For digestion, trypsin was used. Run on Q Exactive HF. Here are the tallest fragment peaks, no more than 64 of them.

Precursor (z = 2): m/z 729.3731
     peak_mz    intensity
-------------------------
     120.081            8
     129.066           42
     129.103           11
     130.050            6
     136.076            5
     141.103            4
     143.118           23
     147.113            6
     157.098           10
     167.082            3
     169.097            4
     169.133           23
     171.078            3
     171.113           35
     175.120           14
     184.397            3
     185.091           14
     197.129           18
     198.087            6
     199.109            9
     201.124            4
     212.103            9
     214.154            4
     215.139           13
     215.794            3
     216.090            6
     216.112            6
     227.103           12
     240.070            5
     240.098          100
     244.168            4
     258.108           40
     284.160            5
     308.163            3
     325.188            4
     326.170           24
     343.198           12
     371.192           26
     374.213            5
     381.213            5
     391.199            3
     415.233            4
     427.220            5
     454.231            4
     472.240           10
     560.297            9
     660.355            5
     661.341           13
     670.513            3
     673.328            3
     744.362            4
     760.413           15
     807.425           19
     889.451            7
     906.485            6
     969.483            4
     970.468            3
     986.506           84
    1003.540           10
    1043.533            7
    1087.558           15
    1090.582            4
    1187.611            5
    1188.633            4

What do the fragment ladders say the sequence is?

The precursor is at m/z 729.3731, its charge is 2+, and its neutral mass is 1456.732 Da.

Here is the y series, read from the C-terminus and starting from water plus a proton (19.018):
y1 175.120: +156.102 = R
y3 374.213: +199.093 = maybe A + Q; order not shown
y4 560.297: +186.084 = W
y5 661.341: +101.044 = T
y6 760.413: +99.072 = V
y7 889.451: +129.038 = E
y8 986.506: +97.055 = P
y9 1087.558: +101.052 = T
Gap between the last y ion and the whole peptide (MH+): 370.18 = an unresolved gap

b ions, from the N-terminus, starting at a proton (1.007):
b1 130.050: +129.043 = perhaps E
b2 258.108: +128.058 = Q
b3 371.192: +113.084 = L/I
b4 472.240: +101.048 = T

Combined: <gap 129.043>QLTPEVTW<gap 199.093>R. These steps give only the mass of each gap. I and L are not distinguished.

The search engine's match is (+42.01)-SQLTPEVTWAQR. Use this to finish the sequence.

Gap 129.043 -> (+42.01)-S (129.043)
Gap 199.093 -> AQ (199.096)
The peptide's calculated mass is 1456.731 Da.

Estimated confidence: 99%
Annotated peaks: 175.120 (y1), 374.213 (y3), 560.297 (y4), 661.341 (y5), 760.413 (y6), 889.451 (y7), 986.506 (y8), 1087.558 (y9), 130.050 (b1), 258.108 (b2), 371.192 (b3), 472.240 (b4), 969.483 (y8-NH3), 240.098 (b2-H2O), 454.231 (b4-H2O), 343.198 (a3), 171.113 (internal TP-CO), 197.129 (internal LT-H2O), 199.109 (internal TP), 201.124 (internal VT), 215.139 (internal LT), 227.103 (internal PE), 308.163 (internal PEV-H2O), 326.170 (internal PEV), 427.220 (internal TPEV)